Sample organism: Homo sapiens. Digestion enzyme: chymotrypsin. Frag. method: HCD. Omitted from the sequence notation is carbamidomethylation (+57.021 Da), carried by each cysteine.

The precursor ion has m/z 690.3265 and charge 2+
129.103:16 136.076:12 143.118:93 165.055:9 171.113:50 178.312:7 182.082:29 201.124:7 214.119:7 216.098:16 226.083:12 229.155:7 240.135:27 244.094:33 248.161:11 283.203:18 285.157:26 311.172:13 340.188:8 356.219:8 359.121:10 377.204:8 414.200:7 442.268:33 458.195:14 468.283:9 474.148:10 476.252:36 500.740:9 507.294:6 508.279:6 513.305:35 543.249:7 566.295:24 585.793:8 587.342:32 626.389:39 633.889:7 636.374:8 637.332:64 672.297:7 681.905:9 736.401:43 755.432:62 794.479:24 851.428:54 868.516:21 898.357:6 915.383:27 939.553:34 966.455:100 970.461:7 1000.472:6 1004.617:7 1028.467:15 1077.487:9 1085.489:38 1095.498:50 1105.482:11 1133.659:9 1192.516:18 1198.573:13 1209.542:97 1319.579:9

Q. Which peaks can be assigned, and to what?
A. 182.082 [y(1) +Y]; 566.295 [y(4) +RDL]; 637.332 [y(5) +A]; 736.401 [y(6) +V]; 851.428 [y(7) +D]; 966.455 [y(8) +D]; 1095.498 [y(9) +E]; 1209.542 [y(10) +N]; 171.113 [b(2) +AV]; 285.157 [b(3) +N]; 414.200 [b(4) +E]; 970.461 [b(9)]; 1085.489 [b(10) +D]; 543.249 [b(10)++]; 1198.573 [b(11) +L]; 1077.487 [y(9)-H2O]; 1192.516 [y(10)-NH3]; 143.118 [a(2)]; 214.119 [int. VN]; 216.098 [int. NE-CO]; 226.083 [int. NE-H2O]; 244.094 [int. NE]; 359.121 [int. NED]; 474.148 [int. NEDD]; 136.076 [imm. Y]

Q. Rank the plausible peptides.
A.
1. AVNEDDVARDLY (confidence 99%)

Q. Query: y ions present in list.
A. y1, y4, y5, y6, y7, y8, y9 and y10.

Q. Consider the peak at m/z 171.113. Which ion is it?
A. m/z: 171.113 | Ion: b(2) | Description: the first 2 residues (AV), charge 1+

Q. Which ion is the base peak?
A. The peak at m/z 966.455 belongs to y(8), i.e. the last 8 residues (DDVARDLY), charge 1+.

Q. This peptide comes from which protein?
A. Probable serine carboxypeptidase CPVL (CPVL, Q9H3G5), residues 169 to 180.